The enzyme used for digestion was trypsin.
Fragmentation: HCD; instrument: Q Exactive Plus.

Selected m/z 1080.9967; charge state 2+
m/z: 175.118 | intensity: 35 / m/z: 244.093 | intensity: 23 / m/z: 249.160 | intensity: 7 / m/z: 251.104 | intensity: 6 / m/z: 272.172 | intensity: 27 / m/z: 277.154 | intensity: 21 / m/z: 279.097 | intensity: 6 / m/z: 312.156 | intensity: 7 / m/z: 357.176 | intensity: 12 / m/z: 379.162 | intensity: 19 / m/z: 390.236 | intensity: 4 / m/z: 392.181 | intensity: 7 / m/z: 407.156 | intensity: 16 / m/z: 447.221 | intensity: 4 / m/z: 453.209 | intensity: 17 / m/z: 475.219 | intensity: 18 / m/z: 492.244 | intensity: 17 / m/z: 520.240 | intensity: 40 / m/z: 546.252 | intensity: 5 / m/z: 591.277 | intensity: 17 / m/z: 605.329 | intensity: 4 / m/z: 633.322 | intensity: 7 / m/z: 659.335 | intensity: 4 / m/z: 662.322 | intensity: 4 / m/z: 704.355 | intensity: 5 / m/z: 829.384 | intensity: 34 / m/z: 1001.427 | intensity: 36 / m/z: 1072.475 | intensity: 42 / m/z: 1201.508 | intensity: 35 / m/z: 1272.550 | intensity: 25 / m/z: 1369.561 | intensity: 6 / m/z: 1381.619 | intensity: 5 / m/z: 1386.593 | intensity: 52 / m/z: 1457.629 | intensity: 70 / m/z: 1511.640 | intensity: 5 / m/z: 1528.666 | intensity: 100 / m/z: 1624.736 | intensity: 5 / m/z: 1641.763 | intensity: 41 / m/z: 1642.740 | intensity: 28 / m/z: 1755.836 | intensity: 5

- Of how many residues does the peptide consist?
  Peptide length = 20 residues.

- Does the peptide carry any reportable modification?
  No modification to report.

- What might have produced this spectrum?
  GADYLIAANAEAGDYNVYDR (very high)

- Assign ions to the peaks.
  175.118: y1, 244.093: b3, 249.160: internal YL-CO, 251.104: internal DY-CO, 277.154: internal YL, 279.097: internal DY, 379.162: a4, 390.236: internal YLI, 392.181: internal DYL, 407.156: b4, 453.209: y3, 492.244: a5, 520.240: b5, 605.329: a6, 633.322: b6, 704.355: b7, 829.384: y6, 1001.427: y8, 1072.475: y9, 1201.508: y10, 1272.550: y11, 1369.561: y12-NH3, 1386.593: y12, 1457.629: y13, 1511.640: y14-NH3, 1528.666: y14, 1624.736: y15-NH3, 1641.763: y15

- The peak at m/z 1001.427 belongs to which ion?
  The ion y8 gives the peak at m/z 1001.427; it corresponds to the last 8 residues (GDYNVYDR), charge 1+.

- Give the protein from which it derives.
  Myo-inositol-hexaphosphate 3-phosphohydrolase (CCNA_01353, A0A0H3C7P7), residues 248 to 267.

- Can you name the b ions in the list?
  b3, b4, b5, b6 and b7.

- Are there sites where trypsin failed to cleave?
  None were missed.